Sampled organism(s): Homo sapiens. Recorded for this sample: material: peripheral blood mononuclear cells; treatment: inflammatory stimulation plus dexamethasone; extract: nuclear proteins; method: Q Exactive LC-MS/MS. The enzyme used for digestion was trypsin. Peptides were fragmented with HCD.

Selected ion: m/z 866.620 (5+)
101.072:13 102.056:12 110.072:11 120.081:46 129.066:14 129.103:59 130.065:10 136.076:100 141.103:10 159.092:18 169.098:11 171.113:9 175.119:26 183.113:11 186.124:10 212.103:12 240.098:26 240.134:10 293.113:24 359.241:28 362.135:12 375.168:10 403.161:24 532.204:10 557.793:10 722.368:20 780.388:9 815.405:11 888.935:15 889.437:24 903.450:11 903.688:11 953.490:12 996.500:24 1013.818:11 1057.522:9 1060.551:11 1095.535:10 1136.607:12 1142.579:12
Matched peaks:
y1 +R: 175.119
y3 +AL: 359.241
y10++: 557.793
y13++ +LSE: 722.368
y15++ +AD: 815.405
y16++ +F: 888.935
y18++ +SK: 996.500
y19++ +K: 1060.551
int VA: 171.113
int YE: 293.113
imm Q: 101.072
imm E: 102.056
imm F: 120.081
imm Y: 136.076
imm W: 159.092
y16++ 13C: 889.437
Leading candidate: [Acetyl]-QQYESVAAKNLQEAEEWYKSKFADLSEAANRNNDALR
Certainty: tentative, 45%
Runners-up: QQYESVAAK[Acetyl]NLQEAEEWYKSKFADLSEAANRNNDALR [doubtful, 10%]; none of these [tentative, 45%]
The site of the modification is ambiguous.